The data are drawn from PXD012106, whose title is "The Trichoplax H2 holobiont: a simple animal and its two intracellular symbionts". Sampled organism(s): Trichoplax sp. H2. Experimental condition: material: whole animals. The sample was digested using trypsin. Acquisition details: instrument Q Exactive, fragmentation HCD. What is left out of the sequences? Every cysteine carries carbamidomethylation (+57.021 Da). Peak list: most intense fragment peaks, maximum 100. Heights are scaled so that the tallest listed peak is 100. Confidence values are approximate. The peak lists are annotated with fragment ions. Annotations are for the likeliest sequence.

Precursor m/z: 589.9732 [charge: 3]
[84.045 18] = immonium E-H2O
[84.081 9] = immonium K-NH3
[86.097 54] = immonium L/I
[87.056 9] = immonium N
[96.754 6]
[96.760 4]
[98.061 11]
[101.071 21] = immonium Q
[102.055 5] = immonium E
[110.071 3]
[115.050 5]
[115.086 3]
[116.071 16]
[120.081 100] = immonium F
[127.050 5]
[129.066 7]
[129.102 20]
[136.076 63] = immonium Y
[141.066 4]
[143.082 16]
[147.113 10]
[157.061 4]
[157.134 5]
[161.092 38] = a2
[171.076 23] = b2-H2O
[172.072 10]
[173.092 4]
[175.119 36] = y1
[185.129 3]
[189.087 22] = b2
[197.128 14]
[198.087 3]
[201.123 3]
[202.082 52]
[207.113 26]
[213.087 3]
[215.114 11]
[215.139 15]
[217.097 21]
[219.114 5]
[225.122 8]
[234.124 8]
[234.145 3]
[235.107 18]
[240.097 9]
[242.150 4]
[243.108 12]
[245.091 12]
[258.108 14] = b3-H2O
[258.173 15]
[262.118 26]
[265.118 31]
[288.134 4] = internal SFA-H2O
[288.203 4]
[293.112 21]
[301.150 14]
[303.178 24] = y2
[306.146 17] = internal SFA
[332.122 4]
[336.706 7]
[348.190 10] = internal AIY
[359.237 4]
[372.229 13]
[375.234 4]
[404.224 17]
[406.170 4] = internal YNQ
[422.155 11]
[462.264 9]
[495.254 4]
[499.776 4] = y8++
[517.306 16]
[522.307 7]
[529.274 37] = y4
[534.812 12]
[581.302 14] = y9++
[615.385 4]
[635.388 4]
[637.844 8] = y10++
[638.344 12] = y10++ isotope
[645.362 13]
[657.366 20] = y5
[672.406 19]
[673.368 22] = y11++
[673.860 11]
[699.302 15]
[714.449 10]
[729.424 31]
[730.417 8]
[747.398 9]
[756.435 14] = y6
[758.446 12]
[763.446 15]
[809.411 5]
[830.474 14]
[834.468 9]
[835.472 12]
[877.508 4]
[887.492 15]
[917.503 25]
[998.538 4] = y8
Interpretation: TSSFAIYNQVKPEQR
Estimated confidence: near certain
Molecular formula: C78H122N22O25
Monoisotopic mass: 1766.8951 Da
Mass error: +1.5 ppm
Explained intensity: 42%
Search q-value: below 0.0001
From protein: Xaa-Pro aminopeptidase 1 (TRIADDRAFT_64367, B3SBN7)
Neutral mass: 1766.898 Da
Further peaks fit a co-eluting peptide: GGGATAQLYAIR [z=2] - 115.050: b2 | 172.072: b3 | 243.108: b4 | 288.203: y2 | 359.237: y3 | 522.307: y4 | 635.388: y5 | 763.446: y6